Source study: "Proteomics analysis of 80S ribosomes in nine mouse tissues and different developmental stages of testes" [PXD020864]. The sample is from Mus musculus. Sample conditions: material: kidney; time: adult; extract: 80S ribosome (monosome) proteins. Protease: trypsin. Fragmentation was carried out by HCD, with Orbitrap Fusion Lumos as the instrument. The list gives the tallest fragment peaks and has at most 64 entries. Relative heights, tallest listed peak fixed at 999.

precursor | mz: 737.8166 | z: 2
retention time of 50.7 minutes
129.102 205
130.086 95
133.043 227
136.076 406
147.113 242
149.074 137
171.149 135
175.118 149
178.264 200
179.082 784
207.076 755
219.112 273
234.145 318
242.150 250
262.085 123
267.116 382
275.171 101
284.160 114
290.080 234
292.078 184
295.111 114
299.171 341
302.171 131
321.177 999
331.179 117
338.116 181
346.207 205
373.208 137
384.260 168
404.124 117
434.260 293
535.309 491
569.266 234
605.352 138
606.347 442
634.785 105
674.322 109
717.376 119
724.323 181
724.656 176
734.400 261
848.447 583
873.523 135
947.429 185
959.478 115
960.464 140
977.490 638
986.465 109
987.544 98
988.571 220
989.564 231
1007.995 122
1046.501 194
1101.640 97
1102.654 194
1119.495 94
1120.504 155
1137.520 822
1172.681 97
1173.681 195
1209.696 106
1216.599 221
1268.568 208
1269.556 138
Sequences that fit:
1. [Carbamyl]-YMC[Carbamidomethyl]ENQATISSK (confidence 80%)
2. something else (confidence 20%)
Precursor neutral mass: 1473.619 Da
Peaks accounted for:
129.102 y1-H2O+
130.086 y1-NH3+
133.043 imm(C(cam))
136.076 imm(Y)
147.113 y1+
179.082 a1+
207.076 b1+
234.145 y2+
262.085 int(C[Carbamidomethyl]E-CO)
284.160 int(TIS-H2O)
290.080 int(C[Carbamidomethyl]E)
292.078 int(MC[Carbamidomethyl])
302.171 int(TIS)
321.177 y3+
338.116 b2+
373.208 int(ATIS)
404.124 int(C[Carbamidomethyl]EN)
434.260 y4+
535.309 y5+
569.266 y10++
606.347 y6+
634.785 y11++
717.376 y7-NH3+
734.400 y7+
848.447 y8+
959.478 y9-H2O+
960.464 y9-NH3+
977.490 y9+
1120.504 y10-NH3+
1137.520 y10+
1268.568 y11+